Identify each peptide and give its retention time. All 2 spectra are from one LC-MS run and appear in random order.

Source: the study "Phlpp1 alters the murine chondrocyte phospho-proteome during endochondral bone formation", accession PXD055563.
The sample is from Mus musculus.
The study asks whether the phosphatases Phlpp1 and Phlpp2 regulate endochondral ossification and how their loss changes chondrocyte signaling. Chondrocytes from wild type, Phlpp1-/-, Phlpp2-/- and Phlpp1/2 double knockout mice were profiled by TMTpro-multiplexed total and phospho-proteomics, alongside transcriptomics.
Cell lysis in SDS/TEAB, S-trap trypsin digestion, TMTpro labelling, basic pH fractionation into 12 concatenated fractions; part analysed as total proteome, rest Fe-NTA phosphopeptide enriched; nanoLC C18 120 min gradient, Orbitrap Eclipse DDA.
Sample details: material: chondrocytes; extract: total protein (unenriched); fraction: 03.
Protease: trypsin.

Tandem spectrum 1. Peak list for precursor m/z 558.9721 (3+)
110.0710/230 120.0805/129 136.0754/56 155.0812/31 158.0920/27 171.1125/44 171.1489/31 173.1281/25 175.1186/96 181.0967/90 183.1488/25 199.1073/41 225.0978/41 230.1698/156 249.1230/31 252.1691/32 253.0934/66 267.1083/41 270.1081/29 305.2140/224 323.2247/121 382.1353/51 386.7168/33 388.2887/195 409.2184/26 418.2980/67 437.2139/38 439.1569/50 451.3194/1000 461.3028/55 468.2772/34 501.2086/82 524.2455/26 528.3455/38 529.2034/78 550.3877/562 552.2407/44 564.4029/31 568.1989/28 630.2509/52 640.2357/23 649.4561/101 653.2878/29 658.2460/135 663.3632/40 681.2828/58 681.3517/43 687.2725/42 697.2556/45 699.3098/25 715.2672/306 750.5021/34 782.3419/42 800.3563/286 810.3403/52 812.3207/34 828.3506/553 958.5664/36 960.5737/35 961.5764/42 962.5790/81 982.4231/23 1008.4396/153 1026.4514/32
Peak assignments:
| m/z | ion |
|---|---|
| 451.3194 | y_1 +K[TMTpro] |
| 550.3877 | y_2 +V |
| 649.4561 | y_3 +V |
| 750.5021 | y_4 +T |
| 529.2034 | b_4 |
| 658.2460 | b_5 +E |
| 715.2672 | b_6 +G |
| 828.3506 | b_7 +L |
| 1026.4514 | b_9 +PT |
| 640.2357 | b_5-H2O |
| 697.2556 | b_6-H2O |
| 810.3403 | b_7-H2O |
| 1008.4396 | b_9-H2O |
| 249.1230 | a_2 |
| 501.2086 | a_4 |
| 630.2509 | a_5 |
| 687.2725 | a_6 |
| 800.3563 | a_7 |
| 171.1125 | int. GL |
| 181.0967 | int. PT-H2O |
| 199.1073 | int. PT |
| 225.0978 | int. DH-CO |
| 253.0934 | int. DH |
| 267.1083 | int. HE |
| 382.1353 | int. EDH |
| 437.2139 | int. HEGL |
| 439.1569 | int. DHEG |
| 110.0710 | imm H |
| 120.0805 | imm F |
| 305.2140 | whole tag |
Interpretation: FEDHEGLPTVVK[TMTpro]
Chance of being right: 99%
RT: 67.0 min

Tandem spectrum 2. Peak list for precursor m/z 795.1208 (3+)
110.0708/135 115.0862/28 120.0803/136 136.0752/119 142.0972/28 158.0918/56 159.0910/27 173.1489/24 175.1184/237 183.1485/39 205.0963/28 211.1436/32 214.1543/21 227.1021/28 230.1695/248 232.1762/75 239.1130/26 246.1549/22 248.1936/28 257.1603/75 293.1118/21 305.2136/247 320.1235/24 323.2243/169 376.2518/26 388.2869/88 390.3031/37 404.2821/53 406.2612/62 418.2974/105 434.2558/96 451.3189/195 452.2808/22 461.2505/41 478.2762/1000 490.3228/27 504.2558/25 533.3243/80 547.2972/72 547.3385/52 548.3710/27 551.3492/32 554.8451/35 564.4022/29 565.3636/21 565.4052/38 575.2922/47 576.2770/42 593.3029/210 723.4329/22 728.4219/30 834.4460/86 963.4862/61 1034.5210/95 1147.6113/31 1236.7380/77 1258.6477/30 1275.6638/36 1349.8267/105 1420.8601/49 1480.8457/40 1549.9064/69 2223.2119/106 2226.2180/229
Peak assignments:
| m/z | ion |
|---|---|
| 175.1184 | y_1 +R |
| 478.2762 | y_4 +GFV |
| 593.3029 | y_5 +N[Deamidated] |
| 834.4460 | y_7 +LQ |
| 963.4862 | y_8 +E |
| 1034.5210 | y_9 +A |
| 1147.6113 | y_10 +L |
| 1275.6638 | y_11 +Q |
| 434.2558 | b_1 +[TMTpro]-E |
| 547.3385 | b_2 +L |
| 490.3228 | b_3^2 +K[TMTpro] |
| 554.8451 | b_4^2 +E |
| 1236.7380 | b_5 +Q |
| 1349.8267 | b_6 +L |
| 1420.8601 | b_7 +A |
| 1549.9064 | b_8 +E |
| 158.0918 | y_1-NH3 |
| 257.1603 | y_2-NH3 |
| 461.2505 | y_4-NH3 |
| 576.2770 | y_5-NH3 |
| 1258.6477 | y_11-NH3 |
| 406.2612 | a_1 |
| 205.0963 | int. GF |
| 320.1235 | int. N[Deamidated]GF |
| 120.0803 | imm F |
| 305.2136 | whole tag |
Interpretation: [TMTpro]-ELK[TMTpro]EQLAELQN[Deamidated]GFVR
Chance of being right: 99%
RT: 94.8 min